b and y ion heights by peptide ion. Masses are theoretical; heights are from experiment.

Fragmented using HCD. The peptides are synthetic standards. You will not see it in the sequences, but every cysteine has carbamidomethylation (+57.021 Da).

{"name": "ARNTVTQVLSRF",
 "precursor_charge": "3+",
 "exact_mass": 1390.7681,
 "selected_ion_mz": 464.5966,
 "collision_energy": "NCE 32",
 "peak_list": [[166.0863,6,"y1"],[222.1217,5,"b4^2+"],[228.1455,2,"b2"],[261.6554,2,"y4^2+"],[271.6559,2,"b5^2+"],[322.1874,14,"y2"],[342.1884,4,"b3"],[386.2090,2,"b7^2+"],[409.2194,40,"y3"],[443.2361,47,"b4"],[522.3035,100,"y4"],[542.3045,41,"b5"],[613.8518,2,"b11^2+"],[621.3719,71,"y5"],[643.3522,18,"b6"],[749.4304,26,"y6"],[771.4108,41,"b7"],[850.4781,19,"y7"],[870.4792,6,"b8"]]}

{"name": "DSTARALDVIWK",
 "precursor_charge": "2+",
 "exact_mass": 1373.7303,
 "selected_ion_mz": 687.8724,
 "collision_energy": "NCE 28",
 "peak_list": [[147.1128,27,"y1"],[333.1921,73,"y2"],[446.2762,7,"y3"],[545.3446,33,"y4"],[630.3589,33,"y11^2+"],[830.4003,53,"b8"],[929.4687,33,"b9"],[1042.5527,100,"b10"],[1228.6321,20,"b11"]]}

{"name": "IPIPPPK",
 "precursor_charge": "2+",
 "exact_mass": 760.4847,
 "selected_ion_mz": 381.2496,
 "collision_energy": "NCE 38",
 "peak_list": [[147.1128,11,"y1"],[211.1441,31,"b2"],[219.6392,11,"y4^2+"],[244.1656,38,"y2"],[324.2282,1,"b3"],[341.2183,100,"y3"],[438.2711,100,"y4"],[551.3552,3,"y5"]]}

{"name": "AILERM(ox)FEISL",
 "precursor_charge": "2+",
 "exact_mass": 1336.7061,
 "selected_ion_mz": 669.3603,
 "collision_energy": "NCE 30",
 "peak_list": [[132.1019,16,"y1"],[185.1284,42,"b2"],[219.1339,100,"y2"],[298.2125,6,"b3"],[332.2180,9,"y3"],[503.7549,21,"b8^2+"],[560.2970,4,"b9^2+"],[583.3562,4,"b5"],[603.8130,5,"b10^2+"],[730.3916,6,"b6"],[877.4600,14,"b7"],[911.4655,4,"y7"],[1006.5026,92,"b8"],[1040.5081,7,"y8"],[1119.5867,50,"b9"],[1153.5922,16,"y9"],[1206.6188,7,"b10"]]}

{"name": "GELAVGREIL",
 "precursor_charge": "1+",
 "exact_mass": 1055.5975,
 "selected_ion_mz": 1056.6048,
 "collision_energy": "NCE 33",
 "peak_list": [[187.0713,10,"b2"],[245.1860,3,"y2"],[300.1554,58,"b3"],[371.1925,75,"b4"],[470.2609,19,"b5"],[527.2824,4,"b6"],[530.3297,10,"y4"],[587.3511,18,"y5"],[683.3835,42,"b7"],[686.4196,7,"y6"],[757.4567,19,"y7"],[812.4261,43,"b8"],[870.5407,100,"y8"],[925.5101,25,"b9"]]}